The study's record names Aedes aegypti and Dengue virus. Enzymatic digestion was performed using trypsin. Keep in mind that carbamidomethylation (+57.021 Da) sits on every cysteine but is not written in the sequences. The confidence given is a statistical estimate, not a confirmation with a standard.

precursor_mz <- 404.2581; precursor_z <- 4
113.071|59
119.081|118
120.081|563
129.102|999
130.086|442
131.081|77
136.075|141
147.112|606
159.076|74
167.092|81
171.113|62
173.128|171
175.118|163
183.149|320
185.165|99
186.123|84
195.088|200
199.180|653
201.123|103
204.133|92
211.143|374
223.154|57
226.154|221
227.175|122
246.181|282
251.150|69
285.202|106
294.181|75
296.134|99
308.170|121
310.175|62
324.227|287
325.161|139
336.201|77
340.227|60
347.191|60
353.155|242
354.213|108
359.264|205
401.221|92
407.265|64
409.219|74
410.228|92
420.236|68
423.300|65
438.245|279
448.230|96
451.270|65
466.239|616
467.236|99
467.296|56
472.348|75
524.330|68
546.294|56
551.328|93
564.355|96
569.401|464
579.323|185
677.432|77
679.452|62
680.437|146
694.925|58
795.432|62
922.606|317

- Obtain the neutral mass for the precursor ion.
  1613.003 Da = 4 × (m/z − 1.00728).

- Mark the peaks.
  {"y1 +K": 147.112, "y2 +V": 246.181, "y3 +I": 359.264, "y4 +I": 472.348, "y5 +P": 569.401, "y5(2+)": 285.202, "y8 +PKQ": 922.606, "b2 +LL": 227.175, "b6": 579.323, "y1-H2O": 129.102, "y1-NH3": 130.086, "y6-NH3": 680.437, "a2": 199.180, "a6": 551.328, "TGH internal": 296.134, "GHI internal": 308.170, "PII internal": 324.227, "GTGH internal": 353.155, "PKQ internal": 354.213, "TGHI internal": 409.219, "IPKQ internal": 467.296, "PKQPII internal": 677.432}

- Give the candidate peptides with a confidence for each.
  {"LLGTGHIPKQPIIVK": "99%"}

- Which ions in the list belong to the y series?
  y1, y2, y3, y4, y5 and y8.

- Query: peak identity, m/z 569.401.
  The ion at m/z 569.401 is y5, corresponding to the last 5 residues (PIIVK), charge 1+.

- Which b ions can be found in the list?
  b2 and b6.